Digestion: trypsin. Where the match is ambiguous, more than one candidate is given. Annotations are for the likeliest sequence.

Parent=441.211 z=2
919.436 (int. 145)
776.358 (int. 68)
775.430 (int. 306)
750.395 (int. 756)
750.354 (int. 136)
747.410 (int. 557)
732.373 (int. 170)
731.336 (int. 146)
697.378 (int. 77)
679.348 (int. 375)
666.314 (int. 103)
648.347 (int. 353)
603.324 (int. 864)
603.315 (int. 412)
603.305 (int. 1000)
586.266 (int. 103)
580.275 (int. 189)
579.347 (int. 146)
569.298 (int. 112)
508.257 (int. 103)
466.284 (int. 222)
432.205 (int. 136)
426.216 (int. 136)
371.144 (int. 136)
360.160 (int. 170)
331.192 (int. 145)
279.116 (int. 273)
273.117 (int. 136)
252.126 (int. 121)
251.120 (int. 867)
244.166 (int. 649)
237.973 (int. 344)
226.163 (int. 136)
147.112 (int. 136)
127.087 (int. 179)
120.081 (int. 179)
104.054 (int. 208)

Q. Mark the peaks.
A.
m/z 147.11: y1
m/z 244.17: y2
m/z 331.19: y3
m/z 603.31: y6
m/z 279.12: b2
m/z 732.37: y7-H2O
m/z 251.12: a2
m/z 432.21: parent-H2O²⁺
m/z 273.12: SQG internal
m/z 104.05: immonium M
m/z 120.08: immonium F

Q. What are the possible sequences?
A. MFSQGSPK
ID confidence: 0.90

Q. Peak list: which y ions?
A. y1, y2, y3 and y6.

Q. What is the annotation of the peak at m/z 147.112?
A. That's y1 at m/z 147.112, in other words the last residue (K), charge 1+.

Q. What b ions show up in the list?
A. b2.